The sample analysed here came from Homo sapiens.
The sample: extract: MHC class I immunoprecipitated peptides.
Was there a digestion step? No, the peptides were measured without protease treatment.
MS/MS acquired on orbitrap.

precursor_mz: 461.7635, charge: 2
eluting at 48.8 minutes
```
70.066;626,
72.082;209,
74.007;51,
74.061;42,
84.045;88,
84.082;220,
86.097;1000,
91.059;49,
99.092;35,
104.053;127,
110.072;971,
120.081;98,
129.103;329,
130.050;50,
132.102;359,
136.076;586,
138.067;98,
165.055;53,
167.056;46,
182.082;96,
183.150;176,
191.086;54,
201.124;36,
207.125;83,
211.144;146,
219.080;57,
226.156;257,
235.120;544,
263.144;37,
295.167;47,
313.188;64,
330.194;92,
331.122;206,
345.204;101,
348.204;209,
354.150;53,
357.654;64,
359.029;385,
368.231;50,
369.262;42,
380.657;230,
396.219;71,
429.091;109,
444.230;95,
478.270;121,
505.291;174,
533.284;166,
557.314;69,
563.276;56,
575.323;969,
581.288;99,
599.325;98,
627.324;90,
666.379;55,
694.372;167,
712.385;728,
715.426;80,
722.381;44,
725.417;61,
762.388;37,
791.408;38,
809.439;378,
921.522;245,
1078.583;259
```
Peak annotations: {"y1 +L": 132.102, "y2 +M": 263.144, "y4 +KS": 478.270, "y5 +P": 575.323, "y6 +H": 712.385, "y7 +P": 809.439, "b2 +LP": 211.144, "b3 +H": 348.204, "b7 2+": 396.219, "y5-H2O": 557.314, "y6-H2O": 694.372, "b3-H2O": 330.194, "a2": 183.150, "int(SM-CO)": 191.086, "int(PH-CO)": 207.125, "int(SM)": 219.080, "int(PK)": 226.156, "int(PH)": 235.120, "int(PKS)": 313.188, "int(PKSM)": 444.230, "immonium P": 70.066, "immonium K-NH3": 84.082, "immonium L/I": 86.097, "immonium M": 104.053, "immonium H": 110.072}
Candidate sequences:
1. LPHPKSML [99%]
Intensity explained: 62% | Precursor neutral mass: 921.512 Da | Order taken from the database: K5-S6